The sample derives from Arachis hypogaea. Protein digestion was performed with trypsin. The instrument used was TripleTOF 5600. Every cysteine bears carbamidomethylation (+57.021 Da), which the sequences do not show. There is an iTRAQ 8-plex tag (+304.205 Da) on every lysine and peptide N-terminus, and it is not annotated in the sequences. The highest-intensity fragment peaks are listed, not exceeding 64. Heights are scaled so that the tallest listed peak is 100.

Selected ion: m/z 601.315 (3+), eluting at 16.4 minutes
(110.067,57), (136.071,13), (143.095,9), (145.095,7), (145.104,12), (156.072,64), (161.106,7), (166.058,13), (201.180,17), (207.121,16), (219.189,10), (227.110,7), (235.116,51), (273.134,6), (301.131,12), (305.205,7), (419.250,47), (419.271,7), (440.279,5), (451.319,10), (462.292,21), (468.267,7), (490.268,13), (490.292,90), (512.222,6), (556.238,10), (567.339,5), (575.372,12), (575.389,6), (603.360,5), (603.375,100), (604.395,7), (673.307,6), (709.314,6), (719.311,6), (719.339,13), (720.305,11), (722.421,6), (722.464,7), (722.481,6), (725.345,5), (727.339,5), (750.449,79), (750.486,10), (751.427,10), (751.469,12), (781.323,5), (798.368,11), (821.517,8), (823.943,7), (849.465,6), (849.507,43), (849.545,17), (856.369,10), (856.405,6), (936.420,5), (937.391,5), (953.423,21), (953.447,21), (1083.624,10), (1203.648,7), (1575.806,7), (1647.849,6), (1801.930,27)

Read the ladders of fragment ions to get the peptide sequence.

Precursor neutral mass is 1800.923 Da (m/z 601.315, charge state 3+).

Start at 19.018 (water plus a proton) and follow the y series from the C-terminus:
y2 227.110: +208.092 = a gap that fits A + H (order open)
y(n) 556.238: +329.128 = residues left unassigned
y(n) 719.311: +163.073 = Y
y(n) 856.369: +137.058 = H
y(n) 953.423: +97.054 = P
Delta mass, final y ion to intact peptide (MH+): 848.51 = residues left unassigned

The b-ion series, read from the N-terminus, with a start of 1.007 (one proton):
b1 419.250: +418.243 = N with the terminal +304.21
b2 490.292: +71.042 = A
b3 603.375: +113.083 = L/I
b4 750.449: +147.074 = F
b5 849.507: +99.058 = V
b7 1083.624: +234.117 = a gap that fits A + Y, or F + S, or H + P (order open)
b(n) 1575.806: +492.182 = residues left unassigned
From the final b ion to the whole peptide (MH+ minus water): 208.11 = a gap that fits A + H (order open)

From these steps alone: NALFVPHY<gap 329.128><gap 208.092>. L = Leu or Ile.

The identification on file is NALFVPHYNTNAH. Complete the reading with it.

329.128 Da is NTN, whose residues add up to 329.134.
208.092 Da is AH, whose residues add up to 208.096.
The peptide's calculated mass is 1800.921 Da.

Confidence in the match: confident
Fragment assignments: y2 = 227.110, internal HY-CO = 273.134, internal HY = 301.131, b1 = 419.250, a2 = 462.292, b2 = 490.292, internal PHYN = 512.222, y5 = 556.238, a3 = 575.389, b3 = 603.375, y6 = 719.311, b4 = 750.449, a5 = 821.517, b12^2+ = 823.943, b5 = 849.507, y7 = 856.369, y8 = 953.423, b7 = 1083.624, b11 = 1575.806, prec = 1801.930